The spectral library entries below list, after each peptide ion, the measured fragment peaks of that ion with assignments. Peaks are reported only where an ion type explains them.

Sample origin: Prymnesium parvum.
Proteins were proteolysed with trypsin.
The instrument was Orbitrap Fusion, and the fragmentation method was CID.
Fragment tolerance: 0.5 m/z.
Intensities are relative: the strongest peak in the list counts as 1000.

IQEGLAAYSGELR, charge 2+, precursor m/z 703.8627
	225.2: 57 = b2-NH3
	242.2: 285 = b2
	288.3: 132 = y2
	371.2: 180 = b3
	411.2: 110 = b4-NH3
	417.2: 381 = y3
	428.3: 68 = b4
	474.4: 322 = y4
	490.4: 108 = y9^2
	513.3: 81 = a5
	524.3: 71 = b5-NH3
	541.3: 248 = b5
	542.4: 83 = b5 13C
	561.3: 464 = y5
	562.3: 74 = y5 13C
	595.3: 56 = b6-NH3
	612.4: 391 = b6
	666.4: 57 = b7-NH3
	683.4: 490 = b7
	684.4: 100 = b7 13C
	694.9: 505 = p-H2O^2
	724.4: 667 = y6
	725.2: 113 = y6 13C
	795.5: 781 = y7
	796.4: 224 = y7 13C
	818.5: 200 = a8
	846.4: 217 = b8
	847.5: 84 = b8 13C
	866.5: 968 = y8
	867.4: 283 = y8 13C
	915.6: 85 = b9-H2O
	933.5: 144 = b9
	1036.6: 426 = y10
	1037.6: 185 = y10 13C
	1119.6: 110 = b11
	1165.6: 1000 = y11
	1166.7: 337 = y11 13C
	1232.6: 126 = b12
Confidence: confident, 99%

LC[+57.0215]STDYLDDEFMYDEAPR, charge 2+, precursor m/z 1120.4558
	472.3: 278 = y4
	577.2: 113 = b5
	587.2: 473 = y5
	694.3: 80 = y11^2
	740.3: 80 = b6
	750.3: 1000 = y6
	751.4: 172 = y6 13C
	853.4: 277 = b7
	881.3: 531 = y7
	968.3: 74 = b8
	983.9: 121 = y16^2
	1028.5: 418 = y8
	1029.6: 244 = y8 13C
	1083.5: 188 = b9
	1111.5: 84 = p-H2O^2
	1157.4: 90 = y9
	1194.4: 112 = b10-H2O
	1212.4: 125 = b10
	1272.5: 460 = y10
	1273.6: 135 = y10 13C
	1341.5: 88 = b11-H2O
	1359.6: 236 = b11
	1387.6: 943 = y11
	1388.5: 412 = y11 13C
	1490.6: 313 = b12
	1500.7: 577 = y12
	1501.7: 351 = y12 13C
	1653.7: 81 = b13
	1663.7: 282 = y13
	1664.7: 118 = y13 13C
	1950.8: 91 = b16-H2O
	1951.7: 83 = b16-H2O 13C
	1966.8: 198 = y16
	1967.8: 198 = y16 13C
Confidence: confident, 99%

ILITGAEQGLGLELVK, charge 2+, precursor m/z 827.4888
	340.2: 133 = b3
	359.3: 196 = y3
	360.3: 57 = y3 13C
	441.2: 83 = b4
	488.3: 338 = y4
	489.3: 115 = y4 13C
	541.4: 69 = a6
	569.4: 131 = b6
	601.4: 128 = y5
	658.4: 1000 = y6
	659.4: 442 = y6 13C
	680.5: 64 = b7-H2O
	698.4: 135 = b7
	714.9: 377 = y14^2
	771.5: 156 = y7
	772.7: 67 = y7 13C
	809.5: 63 = b8-NH3
	810.6: 70 = y8-H2O
	865.4: 94 = b9-H2O
	883.5: 69 = b9
	956.7: 160 = y9
	996.5: 89 = b10
	1085.8: 116 = y10
	1166.7: 124 = b12
	1213.7: 257 = y12
	1295.7: 55 = b13
	1296.8: 208 = y13-H2O
	1297.7: 82 = y13-H2O 13C
	1314.9: 81 = y13
	1409.9: 136 = y14-H2O
Confidence: confident, 99%

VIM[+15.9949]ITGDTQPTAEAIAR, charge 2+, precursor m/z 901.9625
	360.3: 185 = b3
	473.2: 148 = b4
	574.4: 178 = b5
	722.4: 239 = y14^2
	746.3: 154 = b7
	795.9: 156 = y15^2
	828.5: 1000 = y8
	847.5: 483 = b8
	892.8: 792 = p-H2O^2
	956.5: 399 = y9
	975.5: 596 = b9
	1057.6: 290 = y10
	1172.8: 138 = y11
	1226.5: 127 = b12-H2O
	1229.6: 517 = y12
	1244.7: 194 = b12
	1330.7: 353 = y13
	1444.7: 215 = b14
	1539.8: 169 = b15-H2O
Confidence: confident, 99%

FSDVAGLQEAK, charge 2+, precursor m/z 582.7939
	207.2: 234 = a2
	235.1: 177 = b2
	332.2: 106 = b3-H2O
	347.2: 114 = y3
	350.1: 284 = b3
	421.2: 438 = a4
	449.2: 327 = b4
	475.3: 237 = y4
	520.3: 422 = b5
	574.3: 1000 = p-H2O^2
	588.3: 102 = y5
	645.3: 571 = y6
	690.5: 215 = b7
	716.5: 426 = y7
	930.5: 125 = y9 or b9-NH3
	1018.5: 97 = b10
Confidence: confident, 99%